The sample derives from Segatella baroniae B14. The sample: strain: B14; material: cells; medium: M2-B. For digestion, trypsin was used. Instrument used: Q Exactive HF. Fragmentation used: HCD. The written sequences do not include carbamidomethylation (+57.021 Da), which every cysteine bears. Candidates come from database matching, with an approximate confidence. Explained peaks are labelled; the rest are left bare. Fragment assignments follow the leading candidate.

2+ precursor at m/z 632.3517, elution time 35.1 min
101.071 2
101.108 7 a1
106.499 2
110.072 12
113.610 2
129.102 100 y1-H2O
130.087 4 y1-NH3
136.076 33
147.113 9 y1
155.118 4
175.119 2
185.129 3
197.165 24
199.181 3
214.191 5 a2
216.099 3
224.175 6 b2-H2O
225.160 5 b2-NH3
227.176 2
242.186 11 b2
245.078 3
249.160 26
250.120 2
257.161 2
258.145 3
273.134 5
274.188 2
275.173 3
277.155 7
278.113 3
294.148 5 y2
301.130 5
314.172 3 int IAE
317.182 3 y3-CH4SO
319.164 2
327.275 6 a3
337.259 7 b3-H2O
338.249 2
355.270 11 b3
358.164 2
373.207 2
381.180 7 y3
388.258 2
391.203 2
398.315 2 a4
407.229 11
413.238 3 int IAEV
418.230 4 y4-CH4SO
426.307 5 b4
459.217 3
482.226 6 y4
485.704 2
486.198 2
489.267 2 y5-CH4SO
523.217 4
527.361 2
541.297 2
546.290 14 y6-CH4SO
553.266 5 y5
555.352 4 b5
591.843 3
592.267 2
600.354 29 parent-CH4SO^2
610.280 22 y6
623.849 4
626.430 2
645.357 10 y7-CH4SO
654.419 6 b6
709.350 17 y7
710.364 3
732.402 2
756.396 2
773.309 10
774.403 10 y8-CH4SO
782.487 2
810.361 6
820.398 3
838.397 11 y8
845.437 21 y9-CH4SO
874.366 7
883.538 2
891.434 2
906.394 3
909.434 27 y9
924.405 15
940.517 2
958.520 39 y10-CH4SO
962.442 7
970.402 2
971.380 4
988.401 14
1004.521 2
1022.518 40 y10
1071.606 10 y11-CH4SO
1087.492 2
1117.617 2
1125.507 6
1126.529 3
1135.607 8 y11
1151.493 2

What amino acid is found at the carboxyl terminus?
K (lysine).

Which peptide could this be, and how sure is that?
{"KIIAEVGATSM[Oxidation]K": "confident, 99%"}
Apparently also in the isolation window: LYNTYSGM[Oxidation]GDK, charge 2, m/z 632.78; its peaks: 277.155 is b2, 523.217 is y5, 773.309 is y7, 874.366 is y8, 988.401 is y9